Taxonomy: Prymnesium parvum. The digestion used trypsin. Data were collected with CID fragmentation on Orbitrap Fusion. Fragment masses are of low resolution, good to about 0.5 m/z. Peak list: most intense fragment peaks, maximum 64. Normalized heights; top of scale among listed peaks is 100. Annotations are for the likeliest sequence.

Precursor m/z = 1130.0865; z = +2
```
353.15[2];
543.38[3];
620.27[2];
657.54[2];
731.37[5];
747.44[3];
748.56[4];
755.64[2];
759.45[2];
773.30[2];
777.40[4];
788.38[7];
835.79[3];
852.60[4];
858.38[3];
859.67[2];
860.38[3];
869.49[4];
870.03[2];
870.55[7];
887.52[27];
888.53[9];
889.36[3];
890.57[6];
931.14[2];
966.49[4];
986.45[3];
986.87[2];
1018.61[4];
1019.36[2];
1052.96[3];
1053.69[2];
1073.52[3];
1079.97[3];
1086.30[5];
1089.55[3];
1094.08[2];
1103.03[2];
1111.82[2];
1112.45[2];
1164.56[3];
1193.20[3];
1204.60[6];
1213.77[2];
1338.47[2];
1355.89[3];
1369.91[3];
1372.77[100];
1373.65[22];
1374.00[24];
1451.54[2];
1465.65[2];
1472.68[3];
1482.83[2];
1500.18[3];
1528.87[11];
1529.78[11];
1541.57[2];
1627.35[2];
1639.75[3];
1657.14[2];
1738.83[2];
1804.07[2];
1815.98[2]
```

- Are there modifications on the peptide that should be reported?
  Nope.

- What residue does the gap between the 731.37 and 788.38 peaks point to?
  A residue mass of 57.02, that of glycine (G), matches the observed gap of 57.01.

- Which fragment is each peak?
  777.40 y6, 890.57 y7, 1018.61 y8, 1089.55 y9, 1204.60 y10, 1372.77 y12, 1528.87 y14, 1804.07 y16, 1073.52 y19^2+, 731.37 b6, 788.38 b7, 887.52 b8, 1482.83 b14, 1738.83 b16, 759.45 y6-H2O, 869.49 b8-H2O, 870.55 b8-NH3, 1465.65 b14-NH3, 888.53 b8 isotope, 1373.65 y12 isotope, 1529.78 y14 isotope

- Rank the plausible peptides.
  {"LVDQFQGVPADAQLQQFVQK": 0.99}